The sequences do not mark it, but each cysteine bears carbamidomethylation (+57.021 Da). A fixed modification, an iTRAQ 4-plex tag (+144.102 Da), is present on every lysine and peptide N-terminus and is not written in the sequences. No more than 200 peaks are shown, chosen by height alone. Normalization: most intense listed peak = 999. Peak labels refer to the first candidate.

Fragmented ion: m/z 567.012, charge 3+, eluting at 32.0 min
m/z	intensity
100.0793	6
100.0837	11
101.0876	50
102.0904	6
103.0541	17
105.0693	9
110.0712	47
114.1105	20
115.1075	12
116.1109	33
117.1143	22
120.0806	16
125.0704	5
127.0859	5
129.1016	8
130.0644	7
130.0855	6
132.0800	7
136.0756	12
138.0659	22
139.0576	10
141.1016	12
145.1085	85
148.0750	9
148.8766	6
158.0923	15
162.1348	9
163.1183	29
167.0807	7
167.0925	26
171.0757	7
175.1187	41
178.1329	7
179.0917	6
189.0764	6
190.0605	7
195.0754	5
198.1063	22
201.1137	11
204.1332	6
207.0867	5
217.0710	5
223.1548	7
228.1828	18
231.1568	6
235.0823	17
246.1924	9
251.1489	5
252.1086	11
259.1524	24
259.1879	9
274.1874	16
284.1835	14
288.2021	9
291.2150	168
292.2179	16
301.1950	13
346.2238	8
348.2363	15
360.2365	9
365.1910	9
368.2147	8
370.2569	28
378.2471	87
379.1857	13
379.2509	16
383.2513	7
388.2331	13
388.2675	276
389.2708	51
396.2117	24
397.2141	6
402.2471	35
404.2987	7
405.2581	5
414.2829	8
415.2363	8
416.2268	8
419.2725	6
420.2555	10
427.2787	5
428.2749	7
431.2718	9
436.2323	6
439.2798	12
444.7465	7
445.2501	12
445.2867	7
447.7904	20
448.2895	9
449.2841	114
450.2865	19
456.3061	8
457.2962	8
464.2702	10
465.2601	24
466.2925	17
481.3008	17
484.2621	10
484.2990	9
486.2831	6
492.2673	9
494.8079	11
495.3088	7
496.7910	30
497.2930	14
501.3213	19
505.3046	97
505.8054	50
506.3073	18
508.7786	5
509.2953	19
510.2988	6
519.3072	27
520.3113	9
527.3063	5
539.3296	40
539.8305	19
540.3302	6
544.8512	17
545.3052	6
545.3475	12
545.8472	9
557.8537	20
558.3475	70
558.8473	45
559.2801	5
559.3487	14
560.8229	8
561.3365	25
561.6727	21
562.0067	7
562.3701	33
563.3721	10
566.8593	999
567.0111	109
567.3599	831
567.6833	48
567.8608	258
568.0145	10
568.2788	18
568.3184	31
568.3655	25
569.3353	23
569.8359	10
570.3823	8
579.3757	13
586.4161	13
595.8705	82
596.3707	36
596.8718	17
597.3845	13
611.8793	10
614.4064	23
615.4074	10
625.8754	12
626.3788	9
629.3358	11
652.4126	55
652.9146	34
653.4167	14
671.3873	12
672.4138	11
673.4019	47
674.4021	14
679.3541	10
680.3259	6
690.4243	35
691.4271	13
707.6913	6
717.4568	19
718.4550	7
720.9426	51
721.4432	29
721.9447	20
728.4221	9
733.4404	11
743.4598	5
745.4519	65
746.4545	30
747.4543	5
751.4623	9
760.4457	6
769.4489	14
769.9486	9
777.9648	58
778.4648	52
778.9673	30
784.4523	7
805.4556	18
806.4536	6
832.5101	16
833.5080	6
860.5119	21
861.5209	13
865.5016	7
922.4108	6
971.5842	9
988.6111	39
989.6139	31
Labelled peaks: 291.2150 (y1) | 378.2471 (y2) | 449.2841 (y3) | 562.3701 (y4) | 690.4243 (y5) | 805.4556 (y6) | 539.3296 (y7^2) | 595.8705 (y8^2) | 652.4126 (y9^2) | 720.9426 (y10^2) | 259.1524 (b1) | 396.2117 (b2) | 509.2953 (b3) | 447.7904 (b5^2) | 505.3046 (b6^2) | 569.3353 (b7^2) | 625.8754 (b8^2) | 274.1874 (y1-NH3) | 360.2365 (y2-H2O) | 431.2718 (y3-H2O) | 672.4138 (y5-H2O) | 673.4019 (y5-NH3) | 379.1857 (b2-NH3) | 492.2673 (b3-NH3) | 439.2798 (b5-NH3^2) | 496.7910 (b6-NH3^2) | 560.8229 (b7-NH3^2) | 231.1568 (a1) | 368.2147 (a2) | 481.3008 (a3) | 561.3365 (p-NH3^3) | 567.0111 (p^3) | 223.1548 (HI-CO internal) | 251.1489 (HI internal) | 388.2331 (KD internal) | 110.0712 (immonium H) | 145.1085 (whole tag) | 114.1105 (reporter) | 115.1075 (reporter) | 116.1109 (reporter) | 117.1143 (reporter) | 292.2179 (y1 isotope) | 379.2509 (y2 isotope) | 397.2141 (b2 isotope) | 448.2895 (b5^2 isotope) | 450.2865 (y3 isotope) | 497.2930 (b6-NH3^2 isotope) | 505.8054 (b6^2 isotope) | 506.3073 (b6^2 2nd isotope) | 510.2988 (b3 isotope) | 539.8305 (y7^2 isotope) | 540.3302 (y7^2 2nd isotope) | 561.6727 (p-NH3^3 isotope) | 562.0067 (p-NH3^3 2nd isotope) | 563.3721 (y4 isotope) | 569.8359 (b7^2 isotope) | 596.3707 (y8^2 isotope) | 596.8718 (y8^2 2nd isotope) | 626.3788 (b8^2 isotope) | 652.9146 (y9^2 isotope) | 653.4167 (y9^2 2nd isotope) | 674.4021 (y5-NH3 isotope) | 691.4271 (y5 isotope) | 721.4432 (y10^2 isotope) | 721.9447 (y10^2 2nd isotope) | 806.4536 (y6 isotope)
Peptide call: NHIIKDQLASK
Reliability: almost certain
Alternative assignments: none
PTMs: only the fixed ones
Molecular formula: C67[13C]9H131N20[15N]3O20
Monoisotopic mass: 1698.0154 Da
Matched intensity: 31%
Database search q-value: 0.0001
Protein match: Transforming growth factor-beta-induced protein ig-h3 (TGFBI, Q15582)
Organism: Homo sapiens

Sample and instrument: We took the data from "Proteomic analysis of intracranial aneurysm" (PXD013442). Sample origin: Homo sapiens. Sample conditions: material: brain vessel tissue; groups in itraq mix: control and three intracranial aneurysm subgroups (pooled). Peptides were produced with trypsin as the protease. The peptide ions were fragmented by HCD; the mass spectrometer was LTQ Orbitrap.